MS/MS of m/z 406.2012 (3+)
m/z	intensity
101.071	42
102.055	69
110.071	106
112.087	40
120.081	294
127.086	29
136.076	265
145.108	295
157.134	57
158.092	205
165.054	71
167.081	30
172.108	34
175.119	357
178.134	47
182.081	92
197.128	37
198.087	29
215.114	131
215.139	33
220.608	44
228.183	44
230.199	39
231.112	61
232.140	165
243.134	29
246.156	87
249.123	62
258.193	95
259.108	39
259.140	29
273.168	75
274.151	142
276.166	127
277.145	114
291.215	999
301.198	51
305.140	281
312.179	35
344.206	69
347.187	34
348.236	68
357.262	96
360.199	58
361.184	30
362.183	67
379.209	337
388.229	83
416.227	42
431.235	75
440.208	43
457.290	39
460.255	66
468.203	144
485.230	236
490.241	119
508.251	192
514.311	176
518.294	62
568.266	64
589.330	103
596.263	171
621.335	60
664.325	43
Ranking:
1. [+144.1021]-C[+57.0215]YQLEFGR (99%)
PTMs: an iTRAQ 4-plex tag on the N-terminus and carbamidomethylation on C1
Molecular formula: C51[13C]3H81N14[15N]O15S
Monoisotopic mass: 1215.5828 Da
Mass error: -0.9 ppm
Backbone bonds with an ion: 7 of 7
Protein match: Annexin A7 (Anxa7, Q07076)
Taxon: Mus musculus
Neutral mass: 1215.582 Da
Ions assigned: 175.119 (y1), 232.140 (y2), 379.209 (y3), 508.251 (y4), 621.335 (y5), 305.140 (b1), 468.203 (b2), 596.263 (b3), 158.092 (y1-NH3), 215.114 (y2-NH3), 362.183 (y3-NH3), 490.241 (y4-H2O), 277.145 (a1), 440.208 (a2), 568.266 (a3), 215.139 (int(LE-CO)), 243.134 (int(LE)), 101.071 (immonium Q), 102.055 (immonium E), 112.087 (immonium R-NH3), 120.081 (immonium F), 136.076 (immonium Y), 145.108 (tag ion)

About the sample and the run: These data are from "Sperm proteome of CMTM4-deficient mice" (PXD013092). The biological material was derived from Mus musculus. Cleaved with trypsin. Instrument for these spectra: Q Exactive.